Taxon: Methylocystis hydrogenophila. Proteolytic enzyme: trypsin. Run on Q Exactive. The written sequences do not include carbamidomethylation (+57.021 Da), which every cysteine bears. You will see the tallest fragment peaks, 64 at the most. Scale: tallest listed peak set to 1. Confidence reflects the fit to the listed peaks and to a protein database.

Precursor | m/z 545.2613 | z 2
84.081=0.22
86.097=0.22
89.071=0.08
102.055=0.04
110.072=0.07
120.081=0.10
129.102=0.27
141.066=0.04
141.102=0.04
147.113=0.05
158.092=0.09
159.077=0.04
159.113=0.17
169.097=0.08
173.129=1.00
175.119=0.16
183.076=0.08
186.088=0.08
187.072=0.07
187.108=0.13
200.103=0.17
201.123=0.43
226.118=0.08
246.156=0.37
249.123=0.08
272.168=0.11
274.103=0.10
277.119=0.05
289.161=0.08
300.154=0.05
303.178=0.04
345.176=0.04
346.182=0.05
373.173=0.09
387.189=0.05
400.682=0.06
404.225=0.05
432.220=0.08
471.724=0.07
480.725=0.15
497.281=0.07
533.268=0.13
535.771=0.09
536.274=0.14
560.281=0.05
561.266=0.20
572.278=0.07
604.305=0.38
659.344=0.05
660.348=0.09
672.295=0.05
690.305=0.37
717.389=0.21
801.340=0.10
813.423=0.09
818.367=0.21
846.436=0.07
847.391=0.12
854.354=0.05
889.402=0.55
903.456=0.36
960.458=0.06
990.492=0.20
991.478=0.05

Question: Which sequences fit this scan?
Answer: SIAQEEADAR (near certain, 99%)

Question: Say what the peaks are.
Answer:
- 86.097: imm(L/I)
- 102.055: imm(E)
- 158.092: y1-NH3
- 159.077: AD-CO internal
- 173.129: a2
- 175.119: y1
- 187.072: AD internal
- 200.103: AQ internal
- 201.123: b2
- 246.156: y2
- 400.682: y7-H2O^2
- 432.220: y4
- 561.266: y5
- 672.295: y6-H2O
- 690.305: y6
- 801.340: y7-NH3
- 818.367: y7
- 889.402: y8
Apparently also in the isolation window: VSGEIAEQTR/2 at m/z 545.28, with b2 187.108, b4 373.173, y3 404.225, y4 533.268, y5 604.305, y6 717.389, y7 846.436, y8 903.456, y9 990.492